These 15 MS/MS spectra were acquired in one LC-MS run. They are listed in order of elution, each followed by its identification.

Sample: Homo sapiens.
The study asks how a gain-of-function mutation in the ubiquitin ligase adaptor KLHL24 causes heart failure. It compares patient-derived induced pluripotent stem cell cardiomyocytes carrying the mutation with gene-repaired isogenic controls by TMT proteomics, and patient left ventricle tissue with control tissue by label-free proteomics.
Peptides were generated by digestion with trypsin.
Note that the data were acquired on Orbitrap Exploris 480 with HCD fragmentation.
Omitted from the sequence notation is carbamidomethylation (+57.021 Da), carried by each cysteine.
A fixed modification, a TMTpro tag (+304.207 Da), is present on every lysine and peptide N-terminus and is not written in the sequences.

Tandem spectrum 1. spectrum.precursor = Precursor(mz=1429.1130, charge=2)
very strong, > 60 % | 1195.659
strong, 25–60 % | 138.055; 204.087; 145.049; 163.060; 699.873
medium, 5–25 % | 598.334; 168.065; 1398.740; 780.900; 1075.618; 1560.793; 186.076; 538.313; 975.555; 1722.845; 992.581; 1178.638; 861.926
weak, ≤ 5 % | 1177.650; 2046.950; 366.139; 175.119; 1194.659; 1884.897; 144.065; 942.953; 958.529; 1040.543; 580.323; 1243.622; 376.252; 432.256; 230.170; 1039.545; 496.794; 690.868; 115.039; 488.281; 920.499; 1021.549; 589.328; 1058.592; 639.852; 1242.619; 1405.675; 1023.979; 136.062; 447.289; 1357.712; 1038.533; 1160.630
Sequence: AAN(+1864.63)GSLR
P(correct): 90%
Modified residues: an N-glycan of composition HexNAc2Hex9 on N3; Molecular formula: C105[13C]7H190N14[15N]2O68; Order not fixed by the main ion series: G4-L6
What each peak is: HexNAc fragment oxonium at 138.055, HexNAc fragment oxonium at 144.065, HexNAc-2H2O oxonium at 168.065, y1 at 175.119, HexNAc-H2O oxonium at 186.076, HexNAc oxonium at 204.087, HexHexNAc oxonium at 366.139, b1 at 376.252, y4 at 432.256, b2 at 447.289, Y0++ at 496.794, Y1++ at 598.334, Y2++ at 699.873, Y3++ at 780.900, Y4++ at 861.926, Y5++ at 942.953, Y0 at 992.581, Y1 at 1195.659, Y2 at 1398.740, Y3 at 1560.793, Y4 at 1722.845, Y5 at 1884.897

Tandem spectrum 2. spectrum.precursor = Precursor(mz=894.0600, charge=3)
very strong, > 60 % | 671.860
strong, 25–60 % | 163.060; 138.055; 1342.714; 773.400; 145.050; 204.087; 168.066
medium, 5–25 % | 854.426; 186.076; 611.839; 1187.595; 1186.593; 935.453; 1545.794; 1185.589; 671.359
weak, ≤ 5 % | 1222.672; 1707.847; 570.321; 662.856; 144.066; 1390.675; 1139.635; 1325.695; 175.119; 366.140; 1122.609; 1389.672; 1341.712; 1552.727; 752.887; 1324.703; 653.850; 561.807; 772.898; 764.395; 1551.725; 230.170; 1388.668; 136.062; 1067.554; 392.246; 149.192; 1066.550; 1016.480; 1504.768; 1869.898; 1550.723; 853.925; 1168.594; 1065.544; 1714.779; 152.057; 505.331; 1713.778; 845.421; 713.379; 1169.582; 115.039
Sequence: SLSN(+1540.53)STAR
P(correct): 90%
Modified residues: an N-glycan of composition HexNAc2Hex7 on N4; Molecular formula: C98[13C]7H179N15[15N]2O62; Order not fixed by the main ion series: S3-A7
What each peak is: HexNAc fragment oxonium at 138.055, HexNAc fragment oxonium at 144.066, HexNAc-2H2O oxonium at 168.066, y1 at 175.119, HexNAc-H2O oxonium at 186.076, HexNAc oxonium at 204.087, HexHexNAc oxonium at 366.140, b1 at 392.246, b2 at 505.331, Y0++ at 570.321, Y1++ at 671.860, Y2++ at 773.400, Y3++ at 854.426, Y4++ at 935.453, Y5++ at 1016.480, Y0 at 1139.635, Y1 at 1342.714, Y2 at 1545.794, Y3 at 1707.847, Y4 at 1869.898

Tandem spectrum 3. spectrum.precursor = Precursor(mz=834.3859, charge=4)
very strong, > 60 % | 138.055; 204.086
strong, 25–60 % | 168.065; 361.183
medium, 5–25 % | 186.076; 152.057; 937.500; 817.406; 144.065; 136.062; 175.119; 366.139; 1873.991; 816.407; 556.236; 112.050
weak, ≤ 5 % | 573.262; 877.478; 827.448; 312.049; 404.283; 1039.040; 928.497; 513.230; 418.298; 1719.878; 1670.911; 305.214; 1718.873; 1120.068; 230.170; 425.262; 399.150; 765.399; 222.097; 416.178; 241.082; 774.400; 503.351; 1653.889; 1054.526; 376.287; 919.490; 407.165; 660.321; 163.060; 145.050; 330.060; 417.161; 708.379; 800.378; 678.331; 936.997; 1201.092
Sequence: VVN(+1663.61)STTGPGEHLR
P(correct): 90%
Modified residues: an N-glycan of composition HexNAc5Hex4 on N3; Molecular formula: C129[13C]7H225N25[15N]2O68; Order not fixed by the main ion series: S4-T6, P8-E10, H11-L12
What each peak is: HexNAc fragment oxonium at 138.055, HexNAc fragment oxonium at 144.065, HexNAc-2H2O oxonium at 168.065, y1 at 175.119, HexNAc-H2O oxonium at 186.076, HexNAc oxonium at 204.086, cleaved tag at 305.214, HexHexNAc oxonium at 366.139, a1 at 376.287, b1 at 404.283, y3 at 425.262, b2 at 503.351, y6 at 708.379, y7 at 765.399, Y1++ at 937.500, Y2++ at 1039.040, y10 at 1054.526, Y3++ at 1120.068, Y4++ at 1201.092, Y0 at 1670.911, Y1 at 1873.991

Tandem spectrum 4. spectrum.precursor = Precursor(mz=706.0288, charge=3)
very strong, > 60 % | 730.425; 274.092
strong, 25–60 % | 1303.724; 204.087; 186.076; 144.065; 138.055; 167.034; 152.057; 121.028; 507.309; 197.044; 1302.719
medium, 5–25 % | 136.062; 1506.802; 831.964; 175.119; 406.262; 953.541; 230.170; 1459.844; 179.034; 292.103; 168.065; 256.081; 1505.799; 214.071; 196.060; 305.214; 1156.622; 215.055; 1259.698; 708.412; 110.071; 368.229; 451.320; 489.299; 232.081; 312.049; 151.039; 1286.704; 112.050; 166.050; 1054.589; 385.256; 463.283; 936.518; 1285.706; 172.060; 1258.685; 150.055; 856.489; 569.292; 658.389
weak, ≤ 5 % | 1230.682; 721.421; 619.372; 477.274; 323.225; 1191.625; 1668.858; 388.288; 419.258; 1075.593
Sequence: TTPPTTATPIR, carrying O-linked sugar of composition HexNAc1Hex1NeuAc1 (+656.228 Da) at an undetermined site
P(correct): 90%
What each peak is: HexNAc fragment oxonium at 138.055, HexNAc fragment oxonium at 144.065, HexNAc-2H2O oxonium at 168.065, y1 at 175.119, HexNAc-H2O oxonium at 186.076, HexNAc oxonium at 204.087, NeuAc-H2O oxonium at 274.092, NeuAc oxonium at 292.103, cleaved tag at 305.214, y3-NH3 at 368.229, y3 at 385.256, b1 at 406.262, y9++ at 477.274, b2-H2O at 489.299, b2 at 507.309, int(PPTTAT) at 569.292, y6 at 658.389, Y0++ at 730.425, Y1++ at 831.964, y8 at 856.489, y9-NH3 at 936.518, y9 at 953.541, y10 at 1054.589, b8 at 1075.593, Y0 at 1459.844

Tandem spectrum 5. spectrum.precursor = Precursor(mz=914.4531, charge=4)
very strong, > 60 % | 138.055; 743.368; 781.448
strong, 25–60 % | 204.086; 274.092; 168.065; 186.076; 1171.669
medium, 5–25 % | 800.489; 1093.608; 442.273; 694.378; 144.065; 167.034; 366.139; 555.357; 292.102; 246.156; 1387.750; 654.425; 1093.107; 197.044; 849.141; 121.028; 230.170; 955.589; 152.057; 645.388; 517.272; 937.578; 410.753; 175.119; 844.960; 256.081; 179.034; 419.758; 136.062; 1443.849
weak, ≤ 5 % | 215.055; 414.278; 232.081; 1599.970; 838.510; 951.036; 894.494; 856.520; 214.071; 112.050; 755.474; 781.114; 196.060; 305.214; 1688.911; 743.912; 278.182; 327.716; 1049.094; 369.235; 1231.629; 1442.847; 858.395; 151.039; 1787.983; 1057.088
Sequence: HLVTTVPKDPEAAEAR, carrying O-linked sugar of composition HexNAc2Hex2NeuAc2 (+1312.455 Da) at an undetermined site
P(correct): 90%
What each peak is: HexNAc fragment oxonium at 138.055, HexNAc fragment oxonium at 144.065, HexNAc-2H2O oxonium at 168.065, y1 at 175.119, HexNAc-H2O oxonium at 186.076, HexNAc oxonium at 204.086, y2 at 246.156, NeuAc-H2O oxonium at 274.092, b2++ at 278.182, NeuAc oxonium at 292.102, cleaved tag at 305.214, b3++ at 327.716, HexHexNAc oxonium at 366.139, b4-H2O++ at 369.235, a1 at 414.278, b5-H2O++ at 419.758, b1 at 442.273, y5 at 517.272, b2 at 555.357, int(PKD) at 645.388, b3 at 654.425, y10++ at 694.378, y7 at 743.368, y11++ at 743.912, b4 at 755.474, Y0+++ at 781.448, b9++ at 800.489, b5-H2O at 838.510, y13++ at 844.960, Y1+++ at 849.141, b5 at 856.520, y8 at 858.395, y14++ at 894.494, b6-H2O at 937.578, y15++ at 951.036, b6 at 955.589, b14++ at 1049.094, Y0++ at 1171.669, y10 at 1387.750, b9 at 1599.970, y13 at 1688.911, y14 at 1787.983

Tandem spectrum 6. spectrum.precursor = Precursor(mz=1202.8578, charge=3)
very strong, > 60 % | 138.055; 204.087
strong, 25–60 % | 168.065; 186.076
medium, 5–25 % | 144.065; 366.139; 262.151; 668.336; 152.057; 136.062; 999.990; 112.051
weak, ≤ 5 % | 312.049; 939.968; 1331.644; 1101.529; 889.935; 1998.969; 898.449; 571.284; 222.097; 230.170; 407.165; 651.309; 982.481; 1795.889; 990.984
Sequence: FENQTGFPPPDSR plus an N-glycan near 1810 Da; its composition is open, taking the precursor as the M+1 isotope peak
P(correct): 90%
What each peak is: HexNAc fragment oxonium at 138.055, HexNAc fragment oxonium at 144.065, HexNAc-2H2O oxonium at 168.065, HexNAc-H2O oxonium at 186.076, HexNAc oxonium at 204.087, y2 at 262.151, HexHexNAc oxonium at 366.139, y5 at 571.284, y6-NH3 at 651.309, y6 at 668.336, Y0++ at 898.449, Y1++ at 999.990, y10 at 1101.529, Y0 at 1795.889, Y1 at 1998.969

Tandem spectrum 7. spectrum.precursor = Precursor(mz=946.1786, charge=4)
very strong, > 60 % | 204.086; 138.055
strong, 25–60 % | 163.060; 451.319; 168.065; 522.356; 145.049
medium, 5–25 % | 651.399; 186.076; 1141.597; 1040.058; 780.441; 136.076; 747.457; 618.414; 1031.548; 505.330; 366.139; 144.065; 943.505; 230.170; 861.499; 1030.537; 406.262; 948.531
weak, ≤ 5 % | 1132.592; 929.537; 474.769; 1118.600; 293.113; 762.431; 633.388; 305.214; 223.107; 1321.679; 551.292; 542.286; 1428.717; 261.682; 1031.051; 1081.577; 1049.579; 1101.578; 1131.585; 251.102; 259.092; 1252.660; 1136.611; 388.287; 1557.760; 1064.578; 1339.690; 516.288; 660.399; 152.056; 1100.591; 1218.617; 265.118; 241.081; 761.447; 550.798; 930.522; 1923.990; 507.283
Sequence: TVLEN(+1702.58)STSYEEAK
P(correct): 90%
Modified residues: an N-glycan of composition HexNAc2Hex8 on N5; Molecular formula: C142[13C]14H255N19[15N]4O82; Order not fixed by the main ion series: none
What each peak is: immonium Y at 136.076, HexNAc fragment oxonium at 138.055, HexNAc fragment oxonium at 144.065, HexNAc-2H2O oxonium at 168.065, HexNAc-H2O oxonium at 186.076, HexNAc oxonium at 204.086, int(SY-CO) at 223.107, int(EE-H2O) at 241.081, int(SY) at 251.102, int(EE) at 259.092, y2++ at 261.682, int(YE-CO) at 265.118, int(YE) at 293.113, cleaved tag at 305.214, HexHexNAc oxonium at 366.139, b1 at 406.262, y1 at 451.319, b2 at 505.330, y2 at 522.356, b3 at 618.414, y3-H2O at 633.388, y3 at 651.399, b4 at 747.457, y4-H2O at 762.431, y4 at 780.441, b5 at 861.499, b6-H2O at 930.522, y5 at 943.505, b6 at 948.531, y6 at 1030.537, Y0++ at 1040.058, b7 at 1049.579, b8-H2O at 1118.600, y7 at 1131.585, b8 at 1136.611, Y1++ at 1141.597, y8 at 1218.617, b10 at 1428.717, b11 at 1557.760

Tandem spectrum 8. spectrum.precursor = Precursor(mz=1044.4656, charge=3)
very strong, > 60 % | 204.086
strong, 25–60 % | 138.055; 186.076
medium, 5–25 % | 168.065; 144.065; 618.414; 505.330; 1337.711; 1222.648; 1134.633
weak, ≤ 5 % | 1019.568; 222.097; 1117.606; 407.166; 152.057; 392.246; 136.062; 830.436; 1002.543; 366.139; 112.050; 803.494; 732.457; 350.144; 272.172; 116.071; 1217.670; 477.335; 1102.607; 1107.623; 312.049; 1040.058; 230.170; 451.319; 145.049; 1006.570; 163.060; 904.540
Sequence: SIINATDP plus an N-glycan near 1997 Da; its composition is open
P(correct): 90%
What each peak is: y1 at 116.071, HexNAc fragment oxonium at 138.055, HexNAc fragment oxonium at 144.065, HexNAc-2H2O oxonium at 168.065, HexNAc-H2O oxonium at 186.076, HexNAc oxonium at 204.086, HexHexNAc oxonium at 366.139, b1 at 392.246, a2 at 477.335, b2 at 505.330, b3 at 618.414, b4 at 732.457, b5 at 803.494, b6 at 904.540, b7-NH3 at 1002.543, b7 at 1019.568, Y0 at 1134.633, Y1 at 1337.711

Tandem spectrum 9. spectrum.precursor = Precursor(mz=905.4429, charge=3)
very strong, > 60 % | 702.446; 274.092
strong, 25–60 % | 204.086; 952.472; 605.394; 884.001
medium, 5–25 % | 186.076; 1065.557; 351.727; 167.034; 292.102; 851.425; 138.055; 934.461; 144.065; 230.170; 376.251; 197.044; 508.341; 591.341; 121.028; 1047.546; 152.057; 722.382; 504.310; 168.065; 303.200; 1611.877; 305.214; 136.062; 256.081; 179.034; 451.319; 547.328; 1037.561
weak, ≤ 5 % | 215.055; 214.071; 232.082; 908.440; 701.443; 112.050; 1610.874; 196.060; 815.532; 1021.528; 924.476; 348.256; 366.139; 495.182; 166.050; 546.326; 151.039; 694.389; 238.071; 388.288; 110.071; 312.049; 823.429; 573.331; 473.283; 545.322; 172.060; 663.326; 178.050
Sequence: AQSMETLPPGK + O-linked sugar of composition HexNAc1Hex1NeuAc2 (+947.323 Da) (site open)
P(correct): 90%
What each peak is: HexNAc fragment oxonium at 138.055, HexNAc fragment oxonium at 144.065, HexNAc-2H2O oxonium at 168.065, HexNAc-H2O oxonium at 186.076, HexNAc oxonium at 204.086, NeuAc-H2O oxonium at 274.092, NeuAc oxonium at 292.102, y3++ at 303.200, cleaved tag at 305.214, a1 at 348.256, y4++ at 351.727, HexHexNAc oxonium at 366.139, b1 at 376.251, y1 at 451.319, b2 at 504.310, y2 at 508.341, b3-H2O at 573.331, b3 at 591.341, y3 at 605.394, a4 at 694.389, y4 at 702.446, b4 at 722.382, y5 at 815.532, a5 at 823.429, b5 at 851.425, Y0++ at 884.001, a6 at 924.476, b6-H2O at 934.461, b6 at 952.472, a7 at 1037.561, b7-H2O at 1047.546, b7 at 1065.557

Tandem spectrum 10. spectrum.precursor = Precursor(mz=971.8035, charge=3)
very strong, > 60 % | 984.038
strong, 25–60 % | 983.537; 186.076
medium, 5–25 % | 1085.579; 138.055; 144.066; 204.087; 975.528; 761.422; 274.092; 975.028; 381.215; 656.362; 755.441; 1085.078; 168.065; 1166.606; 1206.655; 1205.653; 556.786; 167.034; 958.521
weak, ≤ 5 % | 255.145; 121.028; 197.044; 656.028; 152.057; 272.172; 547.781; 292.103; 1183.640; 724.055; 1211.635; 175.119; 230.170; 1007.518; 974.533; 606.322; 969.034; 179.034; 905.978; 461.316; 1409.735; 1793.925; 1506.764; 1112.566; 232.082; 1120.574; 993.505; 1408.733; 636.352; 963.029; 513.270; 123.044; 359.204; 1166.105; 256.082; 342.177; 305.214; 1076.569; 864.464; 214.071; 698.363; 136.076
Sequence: RGGADTYSVPSVLSPR plus O-linked sugar of composition HexNAc1Hex1NeuAc2 (+947.323 Da), site not determined
P(correct): 90%
What each peak is: immonium Y at 136.076, HexNAc fragment oxonium at 138.055, HexNAc fragment oxonium at 144.066, HexNAc-2H2O oxonium at 168.065, y1 at 175.119, HexNAc-H2O oxonium at 186.076, HexNAc oxonium at 204.087, y2-NH3 at 255.145, y2 at 272.172, NeuAc-H2O oxonium at 274.092, NeuAc oxonium at 292.103, cleaved tag at 305.214, y3-NH3 at 342.177, y3 at 359.204, b5++ at 381.215, b1 at 461.316, b7++ at 513.270, b8-H2O++ at 547.781, b8++ at 556.786, b9++ at 606.322, Y0+++ at 656.028, Y0+++ isotope at 656.362, b11++ at 698.363, y7 at 755.441, b5 at 761.422, Y0++ at 983.537, Y0++ isotope at 984.038, b7-H2O at 1007.518, Y1++ at 1085.078, Y1++ isotope at 1085.579, b8 at 1112.566, a9 at 1183.640, y11 at 1205.653, y11 isotope at 1206.655, b9 at 1211.635

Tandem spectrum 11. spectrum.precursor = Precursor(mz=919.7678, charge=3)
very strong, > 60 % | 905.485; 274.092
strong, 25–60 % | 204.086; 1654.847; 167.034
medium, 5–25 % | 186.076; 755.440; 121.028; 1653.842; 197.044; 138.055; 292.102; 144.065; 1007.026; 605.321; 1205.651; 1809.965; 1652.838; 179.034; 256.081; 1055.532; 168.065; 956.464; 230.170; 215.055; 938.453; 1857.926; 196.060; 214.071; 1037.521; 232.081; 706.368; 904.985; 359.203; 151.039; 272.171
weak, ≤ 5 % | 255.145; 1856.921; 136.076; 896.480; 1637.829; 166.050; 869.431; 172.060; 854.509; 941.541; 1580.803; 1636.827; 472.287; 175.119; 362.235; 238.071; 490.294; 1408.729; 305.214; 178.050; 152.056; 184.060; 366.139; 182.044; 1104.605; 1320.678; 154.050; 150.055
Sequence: GGADTYSVPSVLSPR + O-linked sugar of composition HexNAc1Hex1NeuAc2 (+947.323 Da) (site open)
P(correct): 90%
What each peak is: immonium Y at 136.076, HexNAc fragment oxonium at 138.055, HexNAc fragment oxonium at 144.065, HexNAc-2H2O oxonium at 168.065, y1 at 175.119, HexNAc-H2O oxonium at 186.076, HexNAc oxonium at 204.086, y2-NH3 at 255.145, y2 at 272.171, NeuAc-H2O oxonium at 274.092, NeuAc oxonium at 292.102, cleaved tag at 305.214, y3 at 359.203, b1 at 362.235, HexHexNAc oxonium at 366.139, y4 at 472.287, b3 at 490.294, b4 at 605.321, b5 at 706.368, y7 at 755.440, y8 at 854.509, b6 at 869.431, Y0++ at 905.485, b7-H2O at 938.453, y9 at 941.541, b7 at 956.464, Y1++ at 1007.026, b8-H2O at 1037.521, b8 at 1055.532, y10 at 1104.605, y11 at 1205.651, y12 at 1320.678, Y0 at 1809.965

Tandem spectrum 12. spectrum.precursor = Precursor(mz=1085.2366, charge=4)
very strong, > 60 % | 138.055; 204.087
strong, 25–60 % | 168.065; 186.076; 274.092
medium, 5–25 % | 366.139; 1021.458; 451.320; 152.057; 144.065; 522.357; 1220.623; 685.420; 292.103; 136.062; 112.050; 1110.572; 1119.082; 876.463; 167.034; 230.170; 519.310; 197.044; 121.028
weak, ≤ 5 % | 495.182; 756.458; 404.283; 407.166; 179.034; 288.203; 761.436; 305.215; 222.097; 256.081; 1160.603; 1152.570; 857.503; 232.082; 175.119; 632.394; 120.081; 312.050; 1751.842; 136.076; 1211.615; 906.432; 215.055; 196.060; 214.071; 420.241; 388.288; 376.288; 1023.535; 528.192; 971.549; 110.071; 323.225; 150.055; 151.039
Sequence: VDLEDFENNTAYAK plus an N-glycan near 2101 Da; its composition is open
P(correct): 90%
What each peak is: immonium F at 120.081, immonium Y at 136.076, HexNAc fragment oxonium at 138.055, HexNAc fragment oxonium at 144.065, HexNAc-2H2O oxonium at 168.065, HexNAc-H2O oxonium at 186.076, HexNAc oxonium at 204.087, NeuAc-H2O oxonium at 274.092, NeuAc oxonium at 292.103, cleaved tag at 305.215, HexHexNAc oxonium at 366.139, a1 at 376.288, b1 at 404.283, y1 at 451.320, b2 at 519.310, y2 at 522.357, Hex2HexNAc oxonium at 528.192, b3 at 632.394, y3 at 685.420, y4 at 756.458, b4 at 761.436, y5 at 857.503, b5 at 876.463, y6 at 971.549, b6 at 1023.535, Y0++ at 1119.082, b7 at 1152.570, Y1++ at 1220.623

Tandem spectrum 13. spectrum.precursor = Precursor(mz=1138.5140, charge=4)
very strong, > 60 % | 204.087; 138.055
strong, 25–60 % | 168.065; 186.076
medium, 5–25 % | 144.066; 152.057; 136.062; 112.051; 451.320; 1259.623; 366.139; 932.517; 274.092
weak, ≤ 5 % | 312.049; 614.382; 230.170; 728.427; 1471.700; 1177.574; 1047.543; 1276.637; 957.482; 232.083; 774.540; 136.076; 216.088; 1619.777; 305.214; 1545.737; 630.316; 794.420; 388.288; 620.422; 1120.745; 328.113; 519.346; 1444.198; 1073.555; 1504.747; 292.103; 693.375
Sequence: NATYGYVLDDPDPDDGFNYK carrying about 1664 Da of N-glycan of unsettled composition
P(correct): 90%
What each peak is: immonium Y at 136.076, HexNAc fragment oxonium at 138.055, HexNAc fragment oxonium at 144.066, HexNAc-2H2O oxonium at 168.065, HexNAc-H2O oxonium at 186.076, HexNAc oxonium at 204.087, cleaved tag at 305.214, int(DDP) at 328.113, HexHexNAc oxonium at 366.139, y1 at 451.320, y2 at 614.382, y8++ at 630.316, y3 at 728.427, y5 at 932.517, y6 at 1047.543, b7 at 1073.555, y8 at 1259.623, Y0++ at 1444.198, y10 at 1471.700, Y1++ at 1545.737

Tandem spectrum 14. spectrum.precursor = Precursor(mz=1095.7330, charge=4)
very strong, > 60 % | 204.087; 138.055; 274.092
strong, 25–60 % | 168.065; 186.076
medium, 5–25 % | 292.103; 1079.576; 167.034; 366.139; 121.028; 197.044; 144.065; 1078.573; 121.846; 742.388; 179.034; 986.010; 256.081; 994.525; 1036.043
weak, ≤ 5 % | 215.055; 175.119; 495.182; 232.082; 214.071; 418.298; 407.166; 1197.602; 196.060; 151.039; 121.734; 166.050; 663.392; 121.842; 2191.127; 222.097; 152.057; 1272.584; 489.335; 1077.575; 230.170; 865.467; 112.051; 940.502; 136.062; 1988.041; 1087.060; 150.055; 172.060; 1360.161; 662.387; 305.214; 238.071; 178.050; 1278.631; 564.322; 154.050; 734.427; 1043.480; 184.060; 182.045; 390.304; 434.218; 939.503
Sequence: LANLTQGEDQYYLR, glycosylated (about 2392 Da of glycan, composition uncertain)
P(correct): 90%
What each peak is: HexNAc fragment oxonium at 138.055, HexNAc fragment oxonium at 144.065, HexNAc-2H2O oxonium at 168.065, y1 at 175.119, HexNAc-H2O oxonium at 186.076, HexNAc oxonium at 204.087, NeuAc-H2O oxonium at 274.092, NeuAc oxonium at 292.103, cleaved tag at 305.214, HexHexNAc oxonium at 366.139, a1 at 390.304, b1 at 418.298, b2 at 489.335, y5 at 742.388, Y0++ at 994.525, y8 at 1043.480, Y2++ at 1197.602, y10 at 1272.584, Y3++ at 1278.631, Y0 at 1988.041, Y1 at 2191.127

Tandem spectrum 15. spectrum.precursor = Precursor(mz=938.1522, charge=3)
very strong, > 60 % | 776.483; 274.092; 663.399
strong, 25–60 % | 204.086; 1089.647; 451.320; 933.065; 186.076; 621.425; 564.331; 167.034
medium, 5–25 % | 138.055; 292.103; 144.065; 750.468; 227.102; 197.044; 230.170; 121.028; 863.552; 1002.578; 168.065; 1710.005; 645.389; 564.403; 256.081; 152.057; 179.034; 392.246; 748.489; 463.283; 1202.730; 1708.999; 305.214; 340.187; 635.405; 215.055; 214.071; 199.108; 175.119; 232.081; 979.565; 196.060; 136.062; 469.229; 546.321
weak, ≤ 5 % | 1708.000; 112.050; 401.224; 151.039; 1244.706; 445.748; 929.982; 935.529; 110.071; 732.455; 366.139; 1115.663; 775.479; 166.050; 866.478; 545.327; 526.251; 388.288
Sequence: SATVIPEIEGIK with O-linked sugar of composition HexNAc1Hex1NeuAc2 (+947.323 Da); the site is not settled
P(correct): 90%
What each peak is: HexNAc fragment oxonium at 138.055, HexNAc fragment oxonium at 144.065, HexNAc-2H2O oxonium at 168.065, HexNAc-H2O oxonium at 186.076, int(PE-CO) at 199.108, HexNAc oxonium at 204.086, int(PE) at 227.102, NeuAc-H2O oxonium at 274.092, NeuAc oxonium at 292.103, cleaved tag at 305.214, int(IPE) at 340.187, HexHexNAc oxonium at 366.139, b1 at 392.246, y1 at 451.320, b2 at 463.283, int(PEIE) at 469.229, int(PEIEG) at 526.251, y7++ at 545.327, b3-H2O at 546.321, b3 at 564.331, y2 at 564.403, y3 at 621.425, a4 at 635.405, b4-H2O at 645.389, b4 at 663.399, y4-H2O at 732.455, a5 at 748.489, y4 at 750.468, b5 at 776.483, y5 at 863.552, Y0++ at 933.065, b7 at 1002.578, y7 at 1089.647, b8 at 1115.663, y8 at 1202.730, b9 at 1244.706